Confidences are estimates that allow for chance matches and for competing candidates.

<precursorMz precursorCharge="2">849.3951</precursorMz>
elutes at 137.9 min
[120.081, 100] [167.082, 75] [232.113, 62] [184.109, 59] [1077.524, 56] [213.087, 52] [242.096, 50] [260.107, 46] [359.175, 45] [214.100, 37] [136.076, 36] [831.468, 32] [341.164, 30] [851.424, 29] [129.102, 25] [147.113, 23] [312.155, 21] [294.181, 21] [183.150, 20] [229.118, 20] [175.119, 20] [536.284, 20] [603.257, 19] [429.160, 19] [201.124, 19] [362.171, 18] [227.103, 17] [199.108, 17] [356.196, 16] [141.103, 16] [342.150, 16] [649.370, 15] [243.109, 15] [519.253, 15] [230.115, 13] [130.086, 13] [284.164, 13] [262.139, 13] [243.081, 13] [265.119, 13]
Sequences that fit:
1. QMVFDPESDLNQFK [99%]
Chemical formula: C75H112N18O25S
Error: -0.6 ppm
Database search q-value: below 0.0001
Precursor neutral mass: 1696.776 Da
Order taken from the database: Q1-M2, F4-D5, P6-E7, S8-D9, N11-Q12
Annotated peaks: 120.081 imm. F | 129.102 y1-H2O | 130.086 y1-NH3 | 147.113 y1 | 199.108 int PE-CO | 201.124 int DL-CO | 213.087 int DP | 227.103 int PE | 229.118 int DL | 232.113 a2 | 242.096 b2-H2O | 243.081 b2-NH3 | 243.109 int NQ | 260.107 b2 | 294.181 y2 | 341.164 b3-H2O | 342.150 b3-NH3 | 356.196 int LNQ | 359.175 b3 | 362.171 int VFD | 429.160 int DPES | 519.253 y4-NH3 | 536.284 y4 | 603.257 b5-H2O | 649.370 y5 | 851.424 y7 | 1077.524 y9

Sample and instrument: Species listed for the study: Candida albicans and Proteus mirabilis HI4320. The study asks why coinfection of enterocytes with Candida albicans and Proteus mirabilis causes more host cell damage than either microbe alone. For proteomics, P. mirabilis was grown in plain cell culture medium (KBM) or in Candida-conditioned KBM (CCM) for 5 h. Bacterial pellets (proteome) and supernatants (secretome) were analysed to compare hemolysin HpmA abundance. The sample: strain: HI4320; medium: KBM cell culture medium; treatment: none (unconditioned medium); time: 5 h. Peptides were generated by digestion with trypsin. Recorded on Q Exactive HF.